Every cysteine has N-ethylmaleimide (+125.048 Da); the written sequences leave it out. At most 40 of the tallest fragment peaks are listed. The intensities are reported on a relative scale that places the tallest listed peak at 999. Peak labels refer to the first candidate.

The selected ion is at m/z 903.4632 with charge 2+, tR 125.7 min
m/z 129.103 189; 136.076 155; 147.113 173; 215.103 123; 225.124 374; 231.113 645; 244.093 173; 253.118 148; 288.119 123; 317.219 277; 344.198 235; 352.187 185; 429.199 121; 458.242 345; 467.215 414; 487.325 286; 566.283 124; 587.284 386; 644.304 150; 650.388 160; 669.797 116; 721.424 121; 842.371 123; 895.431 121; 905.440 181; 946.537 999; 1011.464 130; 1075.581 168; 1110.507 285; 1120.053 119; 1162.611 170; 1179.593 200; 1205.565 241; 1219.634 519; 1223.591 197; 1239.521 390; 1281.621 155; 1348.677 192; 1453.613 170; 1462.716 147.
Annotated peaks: [(147.113, "y1"), (317.219, "y3"), (487.325, "y5"), (650.388, "y6"), (721.424, "y7"), (946.537, "y9"), (1075.581, "y10"), (1162.611, "y11"), (1219.634, "y12"), (1348.677, "y13"), (1462.716, "y14"), (231.113, "b2"), (344.198, "b3"), (458.242, "b4"), (587.284, "b5"), (644.304, "b6"), (129.103, "y1-H2O"), (842.371, "b8-H2O"), (244.093, "int(NE)"), (136.076, "Imm-Y")]
Proposed sequence: [Delta:H(2)C(2)]-FGLNEGSEPQAYGIGLK [high]
Mods: an acetaldehyde adduct on the N-terminus
Mass error: +6.8 ppm
Cleavages seen: 12 of 16
Species: Drosophila melanogaster

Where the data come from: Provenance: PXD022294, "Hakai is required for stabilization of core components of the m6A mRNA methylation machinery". Organism of origin: Drosophila melanogaster. Recorded for this sample: strain: S2R+; material: cells; silac mix: Hakai knockdown (heavy) vs lacZ control knockdown (light), forward. For digestion, trypsin was used. Instrument and fragmentation method: Q Exactive Plus, HCD.